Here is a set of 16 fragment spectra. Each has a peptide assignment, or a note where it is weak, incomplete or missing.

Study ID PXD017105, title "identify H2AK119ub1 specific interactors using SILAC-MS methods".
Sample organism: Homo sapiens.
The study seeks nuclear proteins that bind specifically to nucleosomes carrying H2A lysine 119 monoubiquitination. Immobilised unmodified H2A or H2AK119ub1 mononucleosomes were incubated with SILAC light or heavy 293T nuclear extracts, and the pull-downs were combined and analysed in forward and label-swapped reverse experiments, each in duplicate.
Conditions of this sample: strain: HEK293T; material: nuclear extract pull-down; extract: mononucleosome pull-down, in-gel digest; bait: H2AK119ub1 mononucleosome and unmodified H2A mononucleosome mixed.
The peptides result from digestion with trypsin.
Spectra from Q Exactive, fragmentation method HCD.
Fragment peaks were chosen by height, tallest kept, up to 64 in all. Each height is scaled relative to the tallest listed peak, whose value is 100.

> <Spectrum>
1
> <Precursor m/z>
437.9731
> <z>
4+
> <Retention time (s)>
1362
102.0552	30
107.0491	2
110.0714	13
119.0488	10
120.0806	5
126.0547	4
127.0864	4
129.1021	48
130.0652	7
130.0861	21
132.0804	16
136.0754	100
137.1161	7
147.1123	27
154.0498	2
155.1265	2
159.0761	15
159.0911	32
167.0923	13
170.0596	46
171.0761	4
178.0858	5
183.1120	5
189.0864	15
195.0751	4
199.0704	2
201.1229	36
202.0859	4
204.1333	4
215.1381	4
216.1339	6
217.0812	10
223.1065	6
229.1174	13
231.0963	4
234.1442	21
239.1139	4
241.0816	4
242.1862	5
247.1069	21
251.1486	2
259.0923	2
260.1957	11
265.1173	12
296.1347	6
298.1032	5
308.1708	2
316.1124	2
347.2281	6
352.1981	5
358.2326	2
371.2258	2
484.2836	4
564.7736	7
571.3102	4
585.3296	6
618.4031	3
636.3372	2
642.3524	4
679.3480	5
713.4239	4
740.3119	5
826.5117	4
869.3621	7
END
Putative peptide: VEYSEEE[+57.0215]LKTHISK, probability 35% or VEYSEE[+57.0215]ELKTHISK, probability 35% or anything else, probability 30%
Fragment annotation (best match): 102.06 = immonium E | 110.07 = immonium H | 129.10 = y1-H2O | 130.09 = y1-NH3 | 136.08 = immonium Y | 147.11 = y1 | 201.12 = a2 | 216.13 = y2-H2O | 229.12 = b2 | 234.14 = y2 | 347.23 = y3 | 352.20 = internal-THI | 484.28 = y4 | 571.31 = y9^2 | 585.33 = y5 | 679.35 = y11^2 | 713.42 = y6 | 826.51 = y7

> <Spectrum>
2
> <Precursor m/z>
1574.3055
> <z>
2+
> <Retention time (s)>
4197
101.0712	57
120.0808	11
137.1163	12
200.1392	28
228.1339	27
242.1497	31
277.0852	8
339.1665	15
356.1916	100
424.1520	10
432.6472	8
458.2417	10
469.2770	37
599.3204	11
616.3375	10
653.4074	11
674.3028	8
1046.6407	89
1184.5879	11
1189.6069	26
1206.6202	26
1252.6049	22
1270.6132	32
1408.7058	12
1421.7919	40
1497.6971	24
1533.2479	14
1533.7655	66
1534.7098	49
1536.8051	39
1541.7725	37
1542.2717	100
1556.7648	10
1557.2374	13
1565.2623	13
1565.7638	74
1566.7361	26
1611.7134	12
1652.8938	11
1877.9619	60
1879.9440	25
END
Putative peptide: NLQLFM[+15.9949]ENK[+8.0142]QPEDDLFDR[+10.0083]LNTGILNK[+8.0142], probability 90%
Fragment annotation: 101.07 = immonium Q | 120.08 = immonium F | 137.12 = y1-H2O | 200.14 = a2 | 228.13 = b2 | 242.15 = internal-LQ | 277.09 = internal-M[+15.9949]E | 339.17 = b3-NH3 | 356.19 = b3 | 424.15 = internal-FM[+15.9949]E | 469.28 = b4 | 599.32 = b5-NH3 | 616.34 = b5 | 653.41 = y6 | 1046.64 = y9 | 1184.59 = y20-NH3^2 | 1252.60 = b10-H2O | 1270.61 = b10 | 1565.76 = parent-NH3^2 | 1877.96 = y16

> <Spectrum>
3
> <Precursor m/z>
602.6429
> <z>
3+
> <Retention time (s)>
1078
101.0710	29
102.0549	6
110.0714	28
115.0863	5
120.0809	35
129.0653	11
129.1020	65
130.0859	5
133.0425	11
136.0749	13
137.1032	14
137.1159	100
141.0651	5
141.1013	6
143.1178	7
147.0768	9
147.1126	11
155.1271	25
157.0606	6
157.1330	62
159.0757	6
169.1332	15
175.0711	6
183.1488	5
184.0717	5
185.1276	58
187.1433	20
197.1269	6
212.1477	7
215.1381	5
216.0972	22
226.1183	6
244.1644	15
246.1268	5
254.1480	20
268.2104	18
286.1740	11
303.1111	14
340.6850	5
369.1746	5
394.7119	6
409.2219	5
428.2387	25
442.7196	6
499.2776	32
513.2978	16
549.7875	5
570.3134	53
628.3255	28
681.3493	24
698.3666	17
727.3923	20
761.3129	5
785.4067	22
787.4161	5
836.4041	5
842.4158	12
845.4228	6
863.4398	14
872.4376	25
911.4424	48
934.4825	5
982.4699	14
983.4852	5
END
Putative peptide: K[+8.0142]SPLGGGGGSGASSQAAC[+57.0215]LK[+8.0142], probability 90%
Fragment annotation: 101.07 = immonium Q | 133.04 = immonium C(cam) | 137.12 = y1-H2O | 155.13 = y1 | 216.10 = internal-SGA | 268.21 = y2 | 303.11 = internal-AAC[+57.0215] | 394.71 = b10-H2O^2 | 428.24 = y3 | 499.28 = y4 | 570.31 = y5 | 681.35 = y6-NH3 | 698.37 = y6 | 785.41 = y7 | 845.42 = b11-H2O | 863.44 = b11 | 872.44 = y8 | 934.48 = b12 | 982.47 = y10-H2O

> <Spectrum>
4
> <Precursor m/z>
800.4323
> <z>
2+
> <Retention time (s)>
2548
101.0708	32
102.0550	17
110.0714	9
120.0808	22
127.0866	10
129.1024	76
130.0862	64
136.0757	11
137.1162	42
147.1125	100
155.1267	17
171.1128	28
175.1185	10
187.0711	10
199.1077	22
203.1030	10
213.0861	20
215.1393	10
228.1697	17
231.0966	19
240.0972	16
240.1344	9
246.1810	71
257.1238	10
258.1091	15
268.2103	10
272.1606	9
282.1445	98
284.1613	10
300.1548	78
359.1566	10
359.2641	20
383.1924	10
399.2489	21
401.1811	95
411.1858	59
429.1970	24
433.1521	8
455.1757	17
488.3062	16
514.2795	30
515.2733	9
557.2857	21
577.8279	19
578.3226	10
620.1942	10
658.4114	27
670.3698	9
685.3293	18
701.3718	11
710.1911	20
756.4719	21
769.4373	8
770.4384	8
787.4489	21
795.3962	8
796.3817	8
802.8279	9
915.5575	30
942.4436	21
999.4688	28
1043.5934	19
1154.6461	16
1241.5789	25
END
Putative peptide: [+27.9949]-GITEQQKEGLEIVK, probability 90%
Fragment annotation: 101.07 = immonium Q | 102.06 = immonium E | 129.10 = y1-H2O | 130.09 = y1-NH3 | 147.11 = y1 | 171.11 = a2 | 187.07 = internal-EG | 199.11 = b2 | 203.10 = internal-TE-CO | 213.09 = internal-TE-H2O | 215.14 = internal-IT | 228.17 = y2-H2O | 231.10 = internal-TE | 240.10 = internal-EQ-H2O | 246.18 = y2 | 257.12 = internal-QQ | 258.11 = internal-EQ | 272.16 = a3 | 282.14 = b3-H2O | 300.15 = b3 | 359.16 = internal-TEQ | 359.26 = y3 | 411.19 = b4-H2O | 429.20 = b4 | 488.31 = y4 | 577.83 = y10-NH3^2 | 658.41 = y6 | 701.37 = y12^2 | 769.44 = y7-H2O | 770.44 = y7-NH3 | 787.45 = y7 | 795.40 = b7-H2O | 796.38 = b7-NH3 | 915.56 = y8 | 942.44 = b8 | 999.47 = b9 | 1043.59 = y9 | 1154.65 = y10-NH3 | 1241.58 = b11

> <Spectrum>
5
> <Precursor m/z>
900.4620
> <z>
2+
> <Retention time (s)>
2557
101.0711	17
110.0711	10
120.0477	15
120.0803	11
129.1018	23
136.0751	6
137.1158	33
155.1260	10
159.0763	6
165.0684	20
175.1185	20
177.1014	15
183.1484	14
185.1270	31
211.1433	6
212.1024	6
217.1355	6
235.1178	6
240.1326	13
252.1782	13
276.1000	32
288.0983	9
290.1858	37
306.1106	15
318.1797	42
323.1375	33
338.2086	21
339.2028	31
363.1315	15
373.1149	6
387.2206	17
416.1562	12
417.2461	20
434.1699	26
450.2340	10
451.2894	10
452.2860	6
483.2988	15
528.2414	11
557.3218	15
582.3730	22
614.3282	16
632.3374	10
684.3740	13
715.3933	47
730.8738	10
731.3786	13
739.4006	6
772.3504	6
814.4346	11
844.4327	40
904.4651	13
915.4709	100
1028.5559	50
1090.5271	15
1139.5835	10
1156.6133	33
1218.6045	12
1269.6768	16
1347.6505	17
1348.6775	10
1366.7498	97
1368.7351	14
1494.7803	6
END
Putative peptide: ASM[+15.9949]QPIQIAEGTGITTR[+10.0083], probability 99%
Fragment annotation: 101.07 = immonium Q | 159.08 = b2 | 183.15 = internal-PI-CO | 185.13 = y1 | 211.14 = internal-PI | 276.10 = internal-M[+15.9949]Q | 288.10 = b3-H2O | 306.11 = b3 | 339.20 = internal-QPI | 363.13 = internal-SM[+15.9949]Q | 387.22 = y3 | 416.16 = b4-H2O | 434.17 = b4 | 452.29 = internal-PIQI | 557.32 = y5 | 715.39 = y7 | 739.40 = y14-NH3^2 | 844.43 = y8 | 915.47 = y9 | 1028.56 = y10 | 1139.58 = y11-NH3 | 1156.61 = y11 | 1366.75 = y13

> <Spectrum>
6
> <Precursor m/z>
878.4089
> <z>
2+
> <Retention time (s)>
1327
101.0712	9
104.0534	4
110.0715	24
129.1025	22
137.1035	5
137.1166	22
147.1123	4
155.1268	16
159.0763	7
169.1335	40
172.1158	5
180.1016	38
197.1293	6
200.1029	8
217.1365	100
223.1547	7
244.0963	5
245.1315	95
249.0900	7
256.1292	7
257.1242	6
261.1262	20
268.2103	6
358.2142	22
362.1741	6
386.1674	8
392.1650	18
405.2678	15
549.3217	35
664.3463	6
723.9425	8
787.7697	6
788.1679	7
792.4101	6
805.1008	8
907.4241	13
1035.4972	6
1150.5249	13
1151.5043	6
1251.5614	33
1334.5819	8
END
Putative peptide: IMIM[+15.9949]TDQDQDGSHIK[+8.0142], probability 98%
Fragment annotation: 101.07 = immonium Q | 104.05 = immonium M | 110.07 = immonium H | 137.12 = y1-H2O | 155.13 = y1 | 217.14 = a2 | 245.13 = b2 | 249.09 = internal-M[+15.9949]T | 261.13 = internal-IM[+15.9949] | 268.21 = y2 | 358.21 = b3 | 362.17 = internal-IM[+15.9949]T | 392.17 = internal-MIM[+15.9949] | 405.27 = y3 | 549.32 = y5 | 664.35 = y6 | 792.41 = y7 | 907.42 = y8 | 1035.50 = y9 | 1150.52 = y10 | 1251.56 = y11

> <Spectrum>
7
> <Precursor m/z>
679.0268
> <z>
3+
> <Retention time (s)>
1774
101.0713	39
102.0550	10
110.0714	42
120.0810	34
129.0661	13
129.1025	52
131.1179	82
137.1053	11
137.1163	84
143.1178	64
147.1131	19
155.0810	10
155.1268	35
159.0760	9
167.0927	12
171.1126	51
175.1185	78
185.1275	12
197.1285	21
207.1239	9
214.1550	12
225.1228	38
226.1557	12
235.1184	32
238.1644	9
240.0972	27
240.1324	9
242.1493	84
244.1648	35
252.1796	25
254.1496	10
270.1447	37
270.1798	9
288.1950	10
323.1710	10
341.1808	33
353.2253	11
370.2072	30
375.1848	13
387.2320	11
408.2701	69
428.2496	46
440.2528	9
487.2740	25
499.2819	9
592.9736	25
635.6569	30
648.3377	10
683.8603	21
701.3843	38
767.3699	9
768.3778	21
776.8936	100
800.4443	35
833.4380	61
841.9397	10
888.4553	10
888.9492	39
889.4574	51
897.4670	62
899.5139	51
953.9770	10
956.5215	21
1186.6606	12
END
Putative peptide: LQQLGEAH[+57.0215]QAETEVLRR, probability 70% or anything else, probability 30%
Fragment annotation: 101.07 = immonium Q | 102.06 = immonium E | 110.07 = immonium H | 175.12 = y1 | 214.16 = a2 | 225.12 = b2-NH3 | 242.15 = b2 | 370.21 = b3 | 387.23 = y6^2 | 487.27 = y8^2 | 648.34 = y10^2 | 683.86 = y11^2 | 768.38 = y13-NH3^2 | 776.89 = y13^2 | 833.44 = y14^2 | 888.46 = y15-H2O^2 | 888.95 = y15-NH3^2 | 889.46 = y15-NH3^2 isotope | 897.47 = y15^2 | 956.52 = y8-NH3

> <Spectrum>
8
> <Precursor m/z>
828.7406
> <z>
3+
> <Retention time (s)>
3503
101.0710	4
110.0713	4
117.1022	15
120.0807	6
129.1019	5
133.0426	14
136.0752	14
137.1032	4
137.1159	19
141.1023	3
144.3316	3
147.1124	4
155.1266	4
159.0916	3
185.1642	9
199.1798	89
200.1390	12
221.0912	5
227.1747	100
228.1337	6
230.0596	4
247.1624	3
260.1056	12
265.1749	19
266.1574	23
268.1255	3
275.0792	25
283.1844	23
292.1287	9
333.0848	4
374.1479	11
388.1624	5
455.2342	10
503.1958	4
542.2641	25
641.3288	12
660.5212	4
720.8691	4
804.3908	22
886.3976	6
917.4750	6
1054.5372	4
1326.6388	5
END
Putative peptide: LLVC[+57.0215]NIDGC[+57.0215]LTNGHIYVSGDQK[+8.0142], probability 99%
Fragment annotation: 101.07 = immonium Q | 110.07 = immonium H | 133.04 = immonium C(cam) | 136.08 = immonium Y | 137.12 = y1-H2O | 155.13 = y1 | 199.18 = a2 | 200.14 = internal-NI-CO | 227.17 = b2 | 228.13 = internal-NI | 260.11 = internal-VC[+57.0215] | 265.17 = y2-H2O | 266.16 = y2-NH3 | 275.08 = internal-C[+57.0215]N | 283.18 = y2 | 333.08 = internal-DGC[+57.0215] | 374.15 = internal-VC[+57.0215]N | 388.16 = internal-C[+57.0215]NI | 455.23 = y4 | 542.26 = y5 | 641.33 = y6 | 804.39 = y7 | 886.40 = y16^2 | 917.48 = y8 | 1054.54 = y9 | 1326.64 = y12

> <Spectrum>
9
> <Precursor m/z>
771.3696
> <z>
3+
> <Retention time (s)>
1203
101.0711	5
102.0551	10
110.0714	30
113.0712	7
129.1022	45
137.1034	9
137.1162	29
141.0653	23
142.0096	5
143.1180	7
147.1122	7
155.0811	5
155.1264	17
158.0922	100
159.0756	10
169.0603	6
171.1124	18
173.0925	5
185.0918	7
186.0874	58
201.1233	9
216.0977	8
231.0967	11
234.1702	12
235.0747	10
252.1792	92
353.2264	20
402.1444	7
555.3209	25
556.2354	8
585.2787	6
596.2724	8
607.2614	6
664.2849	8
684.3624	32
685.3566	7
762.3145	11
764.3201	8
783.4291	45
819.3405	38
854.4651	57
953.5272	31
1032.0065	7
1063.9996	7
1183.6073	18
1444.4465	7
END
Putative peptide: NASM[+15.9949]NTQHGTATEVAVETTTPK[+8.0142], probability 90%
Fragment annotation: 101.07 = immonium Q | 102.06 = immonium E | 110.07 = immonium H | 137.12 = y1-H2O | 141.07 = internal-AS-H2O | 143.12 = internal-VA-CO | 155.08 = internal-TA-H2O | 155.13 = y1 | 158.09 = a2 | 159.08 = internal-AS | 169.06 = b2-NH3 | 171.11 = internal-VA | 173.09 = internal-TA | 186.09 = b2 | 216.10 = internal-NT | 231.10 = internal-TE | 234.17 = y2-H2O | 235.07 = internal-SM[+15.9949] | 252.18 = y2 | 353.23 = y3 | 402.14 = b4-H2O | 555.32 = y5 | 556.24 = b11-H2O^2 | 684.36 = y6 | 783.43 = y7 | 854.47 = y8 | 953.53 = y9 | 1032.01 = y20-CH4SO^2 | 1064.00 = y20^2

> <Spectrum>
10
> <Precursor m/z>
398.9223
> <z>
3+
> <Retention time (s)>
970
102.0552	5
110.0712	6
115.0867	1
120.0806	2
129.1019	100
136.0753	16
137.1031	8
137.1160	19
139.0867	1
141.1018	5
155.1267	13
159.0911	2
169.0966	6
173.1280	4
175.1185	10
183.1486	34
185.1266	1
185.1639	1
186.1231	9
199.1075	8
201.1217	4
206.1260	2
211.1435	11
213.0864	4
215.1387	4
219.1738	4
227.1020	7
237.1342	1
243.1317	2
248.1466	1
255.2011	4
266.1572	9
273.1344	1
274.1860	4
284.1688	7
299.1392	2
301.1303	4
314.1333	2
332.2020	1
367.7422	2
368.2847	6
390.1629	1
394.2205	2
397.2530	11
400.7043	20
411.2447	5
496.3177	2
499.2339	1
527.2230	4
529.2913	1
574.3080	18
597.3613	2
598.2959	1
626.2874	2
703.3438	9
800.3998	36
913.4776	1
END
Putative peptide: K[+8.0142]K[+8.0142]IPDTVLEK[+8.0142], probability 85% or anything else, probability 15%
Fragment annotation: 102.06 = immonium E | 137.12 = b2^2 | 155.13 = y1 | 266.16 = y2-H2O | 284.17 = y2 | 397.25 = y3 | 496.32 = y4

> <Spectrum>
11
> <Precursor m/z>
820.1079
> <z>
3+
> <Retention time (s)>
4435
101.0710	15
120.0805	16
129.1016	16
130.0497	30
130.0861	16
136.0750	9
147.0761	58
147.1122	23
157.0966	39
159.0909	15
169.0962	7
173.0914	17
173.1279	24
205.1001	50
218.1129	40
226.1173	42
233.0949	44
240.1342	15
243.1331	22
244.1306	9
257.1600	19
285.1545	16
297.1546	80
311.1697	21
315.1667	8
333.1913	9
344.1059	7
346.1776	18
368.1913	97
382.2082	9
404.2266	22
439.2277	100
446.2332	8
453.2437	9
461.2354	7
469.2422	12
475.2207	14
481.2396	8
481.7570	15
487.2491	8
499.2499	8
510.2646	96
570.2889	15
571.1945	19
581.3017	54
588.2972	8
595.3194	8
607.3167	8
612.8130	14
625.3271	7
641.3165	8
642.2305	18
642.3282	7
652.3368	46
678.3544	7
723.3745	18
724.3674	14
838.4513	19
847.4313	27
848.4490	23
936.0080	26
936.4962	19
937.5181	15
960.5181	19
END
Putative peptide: not identified

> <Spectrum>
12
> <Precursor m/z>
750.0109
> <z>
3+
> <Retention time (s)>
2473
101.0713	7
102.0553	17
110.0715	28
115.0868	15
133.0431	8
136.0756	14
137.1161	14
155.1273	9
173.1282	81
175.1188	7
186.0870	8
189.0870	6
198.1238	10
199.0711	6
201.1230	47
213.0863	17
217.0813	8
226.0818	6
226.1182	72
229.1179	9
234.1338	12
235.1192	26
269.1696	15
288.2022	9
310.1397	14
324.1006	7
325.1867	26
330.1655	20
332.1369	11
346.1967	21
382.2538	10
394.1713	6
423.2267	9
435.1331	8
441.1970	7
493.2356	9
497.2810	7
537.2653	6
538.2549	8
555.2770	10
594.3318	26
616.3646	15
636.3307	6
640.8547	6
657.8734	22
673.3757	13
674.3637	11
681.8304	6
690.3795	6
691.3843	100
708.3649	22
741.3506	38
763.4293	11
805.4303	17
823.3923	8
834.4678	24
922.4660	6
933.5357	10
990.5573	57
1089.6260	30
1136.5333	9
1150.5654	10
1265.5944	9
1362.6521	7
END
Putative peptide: SLEYC[+57.0215]STASIDSENPPDLNK[+8.0142], probability 99%
Fragment annotation: 102.06 = immonium E | 133.04 = immonium C(cam) | 136.08 = immonium Y | 137.12 = y1-H2O | 155.13 = y1 | 173.13 = a2 | 201.12 = b2 | 269.17 = y2 | 310.14 = internal-PPD | 330.17 = b3 | 346.20 = y6^2 | 382.25 = y3 | 423.23 = internal-PPDL | 497.28 = y4 | 537.27 = internal-PPDLN | 594.33 = y5 | 673.38 = y6-H2O | 674.36 = y6-NH3 | 691.38 = y6 | 805.43 = y7 | 1136.53 = y10

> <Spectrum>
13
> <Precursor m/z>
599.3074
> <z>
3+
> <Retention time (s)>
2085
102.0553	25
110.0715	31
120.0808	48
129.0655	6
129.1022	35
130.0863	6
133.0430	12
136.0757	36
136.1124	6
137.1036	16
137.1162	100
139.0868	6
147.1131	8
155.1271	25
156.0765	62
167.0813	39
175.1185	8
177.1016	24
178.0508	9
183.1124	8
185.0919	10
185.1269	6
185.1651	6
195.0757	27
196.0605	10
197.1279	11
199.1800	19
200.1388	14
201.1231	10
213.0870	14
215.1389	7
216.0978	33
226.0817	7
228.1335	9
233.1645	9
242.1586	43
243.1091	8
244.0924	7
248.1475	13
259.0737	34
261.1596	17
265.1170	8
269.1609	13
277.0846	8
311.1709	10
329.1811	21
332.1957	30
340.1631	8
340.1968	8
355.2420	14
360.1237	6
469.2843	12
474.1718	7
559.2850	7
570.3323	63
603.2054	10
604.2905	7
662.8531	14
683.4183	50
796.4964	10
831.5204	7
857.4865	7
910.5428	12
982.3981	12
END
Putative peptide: EM[+15.9949]TNEEK[+8.0142]NIITNLSK[+8.0142], probability 99%
Fragment annotation: 102.06 = a1 | 137.12 = y1-H2O | 155.13 = y1 | 213.09 = b2-CH4SO | 242.16 = y2 | 259.07 = b2-H2O | 277.08 = b2 | 311.17 = internal-ITN-H2O | 329.18 = internal-ITN | 355.24 = y3 | 360.12 = b3-H2O | 469.28 = y4 | 570.33 = y5 | 603.21 = b5-H2O | 683.42 = y6 | 796.50 = y7 | 910.54 = y8 | 982.40 = b8-H2O

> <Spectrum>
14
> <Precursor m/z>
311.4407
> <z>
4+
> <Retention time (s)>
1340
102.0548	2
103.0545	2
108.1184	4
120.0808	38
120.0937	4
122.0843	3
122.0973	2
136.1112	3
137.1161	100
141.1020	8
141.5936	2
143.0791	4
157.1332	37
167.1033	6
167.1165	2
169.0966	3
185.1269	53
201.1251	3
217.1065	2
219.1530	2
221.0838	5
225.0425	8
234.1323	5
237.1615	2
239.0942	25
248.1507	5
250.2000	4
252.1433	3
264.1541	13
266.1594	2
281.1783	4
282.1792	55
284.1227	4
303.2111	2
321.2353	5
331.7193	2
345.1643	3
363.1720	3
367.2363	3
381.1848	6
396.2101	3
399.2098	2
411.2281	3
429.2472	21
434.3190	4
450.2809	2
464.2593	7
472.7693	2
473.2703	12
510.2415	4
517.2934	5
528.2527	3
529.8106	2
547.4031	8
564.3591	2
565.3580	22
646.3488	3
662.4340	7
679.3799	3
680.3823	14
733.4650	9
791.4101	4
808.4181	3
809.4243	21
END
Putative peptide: LALK[+8.0142]EDK[+8.0142]FPR[+10.0083], probability 99%
Fragment annotation: 102.05 = immonium E | 120.08 = immonium F | 141.59 = y2^2 | 157.13 = a2 | 167.12 = b2-H2O | 185.13 = b2 | 250.20 = internal-LK[+8.0142] | 252.14 = internal-DK[+8.0142] | 266.16 = internal-K[+8.0142]E | 282.18 = y2 | 321.24 = internal-ALK[+8.0142] | 363.17 = internal-K[+8.0142]ED-H2O | 381.18 = internal-K[+8.0142]ED | 396.21 = y6-H2O^2 | 399.21 = internal-DK[+8.0142]F | 429.25 = y3 | 434.32 = b4 | 450.28 = internal-ALK[+8.0142]E | 464.26 = y7-H2O^2 | 472.77 = b8-NH3^2 | 473.27 = y7^2 | 517.29 = internal-K[+8.0142]EDK[+8.0142] | 528.25 = internal-EDK[+8.0142]F | 529.81 = b9^2 | 565.36 = y4 | 680.38 = y5 | 791.41 = y6-H2O | 809.42 = y6

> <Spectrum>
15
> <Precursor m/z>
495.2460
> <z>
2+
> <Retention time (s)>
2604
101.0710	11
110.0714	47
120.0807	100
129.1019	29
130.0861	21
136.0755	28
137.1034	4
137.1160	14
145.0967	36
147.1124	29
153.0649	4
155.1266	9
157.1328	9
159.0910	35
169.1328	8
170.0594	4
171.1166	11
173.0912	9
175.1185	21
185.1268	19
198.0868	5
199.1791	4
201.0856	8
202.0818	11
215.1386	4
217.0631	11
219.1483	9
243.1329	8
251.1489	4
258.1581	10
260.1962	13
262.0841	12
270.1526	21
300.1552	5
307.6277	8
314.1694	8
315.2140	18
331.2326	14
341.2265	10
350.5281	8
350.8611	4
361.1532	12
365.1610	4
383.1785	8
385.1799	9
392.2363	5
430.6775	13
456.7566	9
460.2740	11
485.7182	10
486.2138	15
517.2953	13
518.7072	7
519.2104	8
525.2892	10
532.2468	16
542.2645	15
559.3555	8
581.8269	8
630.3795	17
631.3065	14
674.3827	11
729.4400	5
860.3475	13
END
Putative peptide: TAWVFDDK[+8.0142], probability 90%
Fragment annotation: 120.08 = immonium F | 137.12 = y1-H2O | 145.10 = a2 | 155.13 = y1 | 159.09 = immonium W | 173.09 = b2 | 270.15 = y2 | 385.18 = y3 | 532.25 = y4

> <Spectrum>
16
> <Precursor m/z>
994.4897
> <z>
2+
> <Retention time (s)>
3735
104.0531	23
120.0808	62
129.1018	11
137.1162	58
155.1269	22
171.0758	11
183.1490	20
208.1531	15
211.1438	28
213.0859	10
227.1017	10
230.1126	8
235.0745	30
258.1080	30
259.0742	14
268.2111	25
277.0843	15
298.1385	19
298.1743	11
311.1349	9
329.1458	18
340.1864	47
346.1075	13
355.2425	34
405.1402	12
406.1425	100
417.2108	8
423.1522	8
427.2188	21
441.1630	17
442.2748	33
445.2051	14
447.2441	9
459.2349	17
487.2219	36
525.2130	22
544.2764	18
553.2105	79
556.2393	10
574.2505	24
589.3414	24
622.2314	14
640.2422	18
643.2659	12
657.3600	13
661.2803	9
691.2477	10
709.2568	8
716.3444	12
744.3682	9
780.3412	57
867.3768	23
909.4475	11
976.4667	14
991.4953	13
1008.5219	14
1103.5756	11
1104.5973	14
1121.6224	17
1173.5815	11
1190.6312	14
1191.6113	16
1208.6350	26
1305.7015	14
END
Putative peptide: QEAK[+8.0142]PEAFVLSPLEM[+15.9949]SST, probability 90%
Fragment annotation: 104.05 = immonium M | 120.08 = immonium F | 230.11 = a2 | 258.11 = b2 | 298.14 = internal-PEA | 298.17 = internal-LSP | 311.13 = b3-H2O | 329.15 = b3 | 340.19 = internal-PLE | 423.15 = y4-H2O | 427.22 = internal-SPLE | 441.16 = y4 | 445.21 = internal-PEAF | 447.24 = b4-H2O | 487.22 = internal-PLEM[+15.9949] | 544.28 = internal-PEAFV | 574.25 = internal-PLEM[+15.9949]S | 657.36 = internal-PEAFVL | 661.28 = internal-PLEM[+15.9949]SS | 716.34 = y7-CH4SO | 744.37 = b7-H2O | 780.34 = y7 | 867.38 = y8 | 909.45 = b8 | 991.50 = b9-NH3 | 1008.52 = b9 | 1104.60 = b10-NH3 | 1121.62 = b10 | 1190.63 = b11-H2O | 1191.61 = b11-NH3 | 1208.64 = b11 | 1305.70 = b12